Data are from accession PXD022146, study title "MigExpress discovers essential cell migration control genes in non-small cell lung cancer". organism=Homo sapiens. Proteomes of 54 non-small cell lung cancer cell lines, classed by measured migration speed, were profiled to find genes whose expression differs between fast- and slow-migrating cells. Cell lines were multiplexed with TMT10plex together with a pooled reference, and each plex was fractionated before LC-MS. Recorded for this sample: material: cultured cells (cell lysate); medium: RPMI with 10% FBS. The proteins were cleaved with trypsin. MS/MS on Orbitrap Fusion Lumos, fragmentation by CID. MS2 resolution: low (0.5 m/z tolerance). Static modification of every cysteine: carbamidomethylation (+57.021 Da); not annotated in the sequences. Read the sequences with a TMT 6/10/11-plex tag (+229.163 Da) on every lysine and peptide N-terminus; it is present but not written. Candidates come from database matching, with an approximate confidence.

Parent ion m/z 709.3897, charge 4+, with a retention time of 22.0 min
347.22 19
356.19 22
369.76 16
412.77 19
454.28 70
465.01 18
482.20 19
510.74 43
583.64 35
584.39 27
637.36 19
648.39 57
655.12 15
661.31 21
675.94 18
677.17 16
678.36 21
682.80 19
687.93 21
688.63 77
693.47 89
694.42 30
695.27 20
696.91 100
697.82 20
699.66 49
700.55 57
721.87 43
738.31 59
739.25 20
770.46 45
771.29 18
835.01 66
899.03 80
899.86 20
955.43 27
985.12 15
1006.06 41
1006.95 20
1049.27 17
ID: DHQTITIQEM(+15.99)PEKAPAGQLPR
Estimated confidence: secure
Modified residues: oxidation on M10 | Formula: C117[13C]8H206N32[15N]2O38S | Calculated mass: 2833.5162 Da | Mass error: +4.8 ppm | Cleavages seen: 7 of 20 | Precursor neutral mass: 2833.530 Da
What each peak is: 696.91 = y11(2+); 899.03 = y14(2+); 454.28 = a2; 835.01 = y13(2+) or b12(2+); 738.31 = y7; 648.39 = y10(2+) or b9(2+); 770.46 = y12(2+) or b11(2+); 721.87 = b10(2+); 1006.06 = y16(2+); 955.43 = y15(2+); 356.19 = b4(2+); 687.93 = y11-H2O(2+); 739.25 = y7 M+1; 412.77 = b5(2+); 482.20 = b2; 1049.27 = b14(2+); 369.76 = y7(2+)